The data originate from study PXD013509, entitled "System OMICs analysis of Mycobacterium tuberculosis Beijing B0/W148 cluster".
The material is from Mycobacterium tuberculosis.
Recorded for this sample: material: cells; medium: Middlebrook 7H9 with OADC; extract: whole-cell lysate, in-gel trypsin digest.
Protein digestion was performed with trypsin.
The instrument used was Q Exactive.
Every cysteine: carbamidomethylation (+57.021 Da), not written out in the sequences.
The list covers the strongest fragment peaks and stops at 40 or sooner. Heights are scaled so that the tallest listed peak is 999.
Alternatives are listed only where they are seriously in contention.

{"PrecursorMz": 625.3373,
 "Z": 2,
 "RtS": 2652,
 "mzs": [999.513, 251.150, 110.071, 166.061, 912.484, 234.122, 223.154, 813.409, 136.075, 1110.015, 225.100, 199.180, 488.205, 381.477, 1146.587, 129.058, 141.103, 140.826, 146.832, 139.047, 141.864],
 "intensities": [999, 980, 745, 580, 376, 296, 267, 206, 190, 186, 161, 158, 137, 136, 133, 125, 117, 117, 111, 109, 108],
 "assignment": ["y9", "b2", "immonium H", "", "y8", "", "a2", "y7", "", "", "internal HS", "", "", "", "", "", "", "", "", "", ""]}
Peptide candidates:
* IHSVASFFVSR - strong
Mods: none | Calculated mass: 1248.6615 Da | Mass error: -1.2 ppm | Share of listed intensity explained: 60% | Protein: Transaldolase (tal, P9WG33) | Position in protein: 199-209 | Order taken from the database: I1-H2, A5-R11